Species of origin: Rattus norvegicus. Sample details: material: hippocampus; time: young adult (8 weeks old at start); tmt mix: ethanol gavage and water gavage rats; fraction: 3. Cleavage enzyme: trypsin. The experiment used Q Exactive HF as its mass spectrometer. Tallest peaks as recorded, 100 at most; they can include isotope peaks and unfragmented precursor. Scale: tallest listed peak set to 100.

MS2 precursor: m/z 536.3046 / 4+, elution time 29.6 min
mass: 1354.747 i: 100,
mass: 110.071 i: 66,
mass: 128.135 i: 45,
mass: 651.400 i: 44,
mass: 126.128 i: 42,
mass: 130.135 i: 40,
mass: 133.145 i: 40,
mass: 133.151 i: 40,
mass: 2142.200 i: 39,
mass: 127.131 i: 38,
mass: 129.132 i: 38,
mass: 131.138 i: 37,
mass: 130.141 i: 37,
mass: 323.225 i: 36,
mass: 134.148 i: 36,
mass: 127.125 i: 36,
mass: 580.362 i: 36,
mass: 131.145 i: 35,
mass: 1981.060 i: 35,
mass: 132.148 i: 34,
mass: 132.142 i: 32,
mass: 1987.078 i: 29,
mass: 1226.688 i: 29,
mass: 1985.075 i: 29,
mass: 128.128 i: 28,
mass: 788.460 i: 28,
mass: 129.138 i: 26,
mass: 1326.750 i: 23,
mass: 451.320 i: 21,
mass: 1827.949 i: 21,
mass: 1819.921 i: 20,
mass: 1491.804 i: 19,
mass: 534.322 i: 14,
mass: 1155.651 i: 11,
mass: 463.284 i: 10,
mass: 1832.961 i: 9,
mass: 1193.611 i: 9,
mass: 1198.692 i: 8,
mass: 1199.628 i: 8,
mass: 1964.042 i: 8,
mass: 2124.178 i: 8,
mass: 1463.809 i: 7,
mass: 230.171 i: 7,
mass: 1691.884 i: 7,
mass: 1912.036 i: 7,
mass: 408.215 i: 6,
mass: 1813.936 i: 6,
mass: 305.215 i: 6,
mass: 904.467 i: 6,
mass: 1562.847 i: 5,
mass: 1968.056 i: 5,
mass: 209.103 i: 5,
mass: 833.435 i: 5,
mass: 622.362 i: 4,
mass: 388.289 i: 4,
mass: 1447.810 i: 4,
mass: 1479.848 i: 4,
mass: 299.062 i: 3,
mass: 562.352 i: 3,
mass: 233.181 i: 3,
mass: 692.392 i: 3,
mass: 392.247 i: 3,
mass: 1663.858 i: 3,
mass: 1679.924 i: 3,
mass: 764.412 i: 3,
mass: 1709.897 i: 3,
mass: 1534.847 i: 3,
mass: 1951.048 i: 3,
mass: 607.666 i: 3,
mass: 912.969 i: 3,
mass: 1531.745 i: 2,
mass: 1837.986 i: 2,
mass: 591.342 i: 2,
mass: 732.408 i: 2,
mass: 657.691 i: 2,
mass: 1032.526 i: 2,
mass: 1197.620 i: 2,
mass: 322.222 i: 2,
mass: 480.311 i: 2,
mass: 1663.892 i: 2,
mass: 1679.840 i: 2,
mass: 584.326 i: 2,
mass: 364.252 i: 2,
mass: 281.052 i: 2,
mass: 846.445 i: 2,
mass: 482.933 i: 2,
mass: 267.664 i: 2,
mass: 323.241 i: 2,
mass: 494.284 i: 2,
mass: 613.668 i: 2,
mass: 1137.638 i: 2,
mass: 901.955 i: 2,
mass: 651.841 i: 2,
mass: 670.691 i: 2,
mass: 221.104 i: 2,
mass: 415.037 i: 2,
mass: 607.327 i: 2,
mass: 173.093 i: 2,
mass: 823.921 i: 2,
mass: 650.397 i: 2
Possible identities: {"[TMTpro]-QTETC[Carbamidomethyl]LEAVLLEK[TMTpro]": "90%"}
Modified residues: a TMTpro tag on the N-terminus, carbamidomethylation on C5 and a TMTpro tag on K13
Backbone bonds with an ion: 5 of 12
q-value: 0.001
Taxon: Rattus norvegicus
Observed mass: 2141.189 Da
Order taken from the database: Q1-T2, C5-L11
Fragment ions: 128.135 [reporter], 126.128 [reporter], 130.135 [reporter], 133.145 [reporter], 133.151 [reporter], 2142.200 [precursor], 127.131 [reporter], 129.132 [reporter], 131.138 [reporter], 130.141 [reporter], 134.148 [reporter], 127.125 [reporter], 580.362 [y2], 131.145 [reporter], 132.148 [reporter], 132.142 [reporter], 128.128 [reporter], 129.138 [reporter], 451.320 [y1], 534.322 [b2], 1691.884 [b12], 305.215 [tag ion], 1562.847 [b11], 1479.848 [y10], 562.352 [y2-18], 764.412 [b4], 1534.847 [a11], 480.311 [y6-17^2], 1663.892 [a12]